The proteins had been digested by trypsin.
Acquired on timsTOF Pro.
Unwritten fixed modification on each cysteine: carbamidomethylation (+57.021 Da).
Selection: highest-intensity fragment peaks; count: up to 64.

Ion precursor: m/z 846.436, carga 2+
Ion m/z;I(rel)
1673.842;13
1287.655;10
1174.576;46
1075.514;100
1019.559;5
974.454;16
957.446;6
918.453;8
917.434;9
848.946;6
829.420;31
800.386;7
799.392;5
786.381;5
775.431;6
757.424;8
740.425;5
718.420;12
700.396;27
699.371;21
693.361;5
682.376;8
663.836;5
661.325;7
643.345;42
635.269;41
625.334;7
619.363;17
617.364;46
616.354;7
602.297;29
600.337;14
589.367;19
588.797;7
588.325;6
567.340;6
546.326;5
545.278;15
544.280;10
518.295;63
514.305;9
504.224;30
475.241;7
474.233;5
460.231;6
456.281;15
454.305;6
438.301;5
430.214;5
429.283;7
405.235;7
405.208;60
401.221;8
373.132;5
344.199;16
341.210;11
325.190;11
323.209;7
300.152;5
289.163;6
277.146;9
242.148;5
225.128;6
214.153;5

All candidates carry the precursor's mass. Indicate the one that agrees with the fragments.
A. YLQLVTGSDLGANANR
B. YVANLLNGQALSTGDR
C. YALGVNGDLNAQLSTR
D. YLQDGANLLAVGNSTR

Final answer: A, YLQLVTGSDLGANANR.

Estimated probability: 99%
Ion assignments: [(289.163, "y2"), (474.233, "y4"), (545.278, "y5"), (602.297, "y6"), (917.434, "y9"), (974.454, "y10"), (1075.514, "y11"), (1174.576, "y12"), (1287.655, "y13"), (405.208, "b3"), (518.295, "b4"), (617.364, "b5"), (718.420, "b6"), (775.431, "b7"), (957.446, "y10-17"), (699.371, "y14-18^2"), (600.337, "b5-17"), (700.396, "b6-18"), (757.424, "b7-18"), (589.367, "a5"), (214.153, "internal LQ-28"), (242.148, "internal LQ")]